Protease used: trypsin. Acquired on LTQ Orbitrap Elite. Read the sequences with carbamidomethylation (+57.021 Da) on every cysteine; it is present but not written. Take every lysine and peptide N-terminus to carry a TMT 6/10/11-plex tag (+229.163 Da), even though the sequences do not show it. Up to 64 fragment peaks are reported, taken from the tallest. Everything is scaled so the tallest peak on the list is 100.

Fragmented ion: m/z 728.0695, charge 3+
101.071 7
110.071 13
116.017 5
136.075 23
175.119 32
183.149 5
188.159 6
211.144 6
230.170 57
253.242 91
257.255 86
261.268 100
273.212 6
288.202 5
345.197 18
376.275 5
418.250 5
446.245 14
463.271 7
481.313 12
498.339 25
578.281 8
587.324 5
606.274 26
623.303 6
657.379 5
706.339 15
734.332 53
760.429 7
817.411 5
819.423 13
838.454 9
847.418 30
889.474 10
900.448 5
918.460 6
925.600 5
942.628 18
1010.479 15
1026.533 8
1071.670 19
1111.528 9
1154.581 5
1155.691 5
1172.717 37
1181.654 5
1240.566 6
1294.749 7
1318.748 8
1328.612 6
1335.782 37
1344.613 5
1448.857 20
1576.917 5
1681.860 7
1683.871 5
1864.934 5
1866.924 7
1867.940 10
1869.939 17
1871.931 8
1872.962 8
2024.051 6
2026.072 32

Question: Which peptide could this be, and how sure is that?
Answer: DTCQLYTESKPLIR
Estimated probability: 99%
Could also be: none

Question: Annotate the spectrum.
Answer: [(230.170, "intact tag"), (734.332, "b4"), (1172.717, "y8"), (1335.782, "y9"), (175.119, "y1"), (847.418, "b5"), (606.274, "b3"), (498.339, "y4"), (136.075, "imm Y"), (1448.857, "y10"), (1071.670, "y7"), (942.628, "y6"), (345.197, "b1"), (706.339, "a4"), (1010.479, "b6"), (446.245, "b2"), (819.423, "a5"), (481.313, "y4-NH3"), (1111.528, "b7"), (578.281, "a3"), (1318.748, "y9-NH3"), (101.071, "imm Q"), (211.144, "PL internal"), (1240.566, "b8"), (1155.691, "y8-NH3"), (288.202, "y2"), (1576.917, "y11"), (183.149, "PL-CO internal"), (418.250, "a2"), (925.600, "y6-NH3")]
Likely interfering peptide: DLEETTLQHEAQVSSLR (3+), giving b3 587.324, y7 760.429, b5 817.411, y8 889.474, b6 918.460, y9 1026.533, y10 1154.581